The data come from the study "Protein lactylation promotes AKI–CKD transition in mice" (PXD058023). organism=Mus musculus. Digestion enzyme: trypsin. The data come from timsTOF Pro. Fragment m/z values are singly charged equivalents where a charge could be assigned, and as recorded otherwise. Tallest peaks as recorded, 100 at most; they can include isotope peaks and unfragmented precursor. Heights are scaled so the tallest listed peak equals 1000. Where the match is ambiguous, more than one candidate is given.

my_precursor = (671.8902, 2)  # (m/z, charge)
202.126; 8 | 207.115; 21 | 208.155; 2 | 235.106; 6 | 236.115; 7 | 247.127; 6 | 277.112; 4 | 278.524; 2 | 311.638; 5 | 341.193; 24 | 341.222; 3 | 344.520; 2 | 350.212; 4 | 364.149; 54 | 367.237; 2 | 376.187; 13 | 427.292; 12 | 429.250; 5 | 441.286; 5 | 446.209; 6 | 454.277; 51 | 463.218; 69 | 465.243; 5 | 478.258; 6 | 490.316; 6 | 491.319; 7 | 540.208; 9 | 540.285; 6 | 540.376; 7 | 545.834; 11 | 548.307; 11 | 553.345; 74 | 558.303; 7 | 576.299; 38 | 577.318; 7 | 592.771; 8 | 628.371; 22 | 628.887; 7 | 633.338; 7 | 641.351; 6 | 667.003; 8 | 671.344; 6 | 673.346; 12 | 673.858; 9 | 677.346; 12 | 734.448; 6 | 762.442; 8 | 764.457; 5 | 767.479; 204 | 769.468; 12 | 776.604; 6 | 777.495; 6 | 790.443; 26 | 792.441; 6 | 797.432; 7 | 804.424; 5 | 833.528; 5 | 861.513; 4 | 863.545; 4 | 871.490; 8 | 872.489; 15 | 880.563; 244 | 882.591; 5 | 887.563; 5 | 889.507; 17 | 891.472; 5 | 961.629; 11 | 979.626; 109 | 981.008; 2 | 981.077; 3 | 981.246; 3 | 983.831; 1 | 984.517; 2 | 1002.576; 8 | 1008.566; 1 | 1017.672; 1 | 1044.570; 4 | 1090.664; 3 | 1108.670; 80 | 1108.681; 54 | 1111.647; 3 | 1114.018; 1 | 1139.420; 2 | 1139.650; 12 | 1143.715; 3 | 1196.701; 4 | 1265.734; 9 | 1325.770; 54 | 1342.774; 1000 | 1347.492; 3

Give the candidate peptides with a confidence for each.
SFEVIK[hydroxyisobutyryl]VIHGK, 90%

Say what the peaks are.
- 1342.77: precursor
- 880.56: y7
- 767.48: y6
- 979.63: y8
- 1108.67: y9
- 553.35: y5
- 463.22: b4
- 364.15: b3
- 454.28: y4
- 576.30: b5
- 790.44: b6
- 341.19: y3
- 628.37: y10(2+)
- 207.12: a2
- 889.51: b7
- 872.49: b7-NH3
- 376.19: internal-FEV
- 427.29: internal-VIK[hydroxyisobutyryl]
- 1139.65: b9
- 545.83: y9-H2O(2+)
- 548.31: a5
- 762.44: a6
- 871.49: b7-H2O
- 1002.58: b8
- 540.38: internal-IK[hydroxyisobutyryl]VI
- 235.11: b2
- 490.32: y8(2+)
- 863.55: y7-NH3
- 1111.65: a9
- 1090.66: y9-H2O

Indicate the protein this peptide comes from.
GTP-binding protein Rheb (Rheb, Q921J2), residues 92 to 102.

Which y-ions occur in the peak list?
y3, y4, y5, y6, y7, y8, y9 and y10.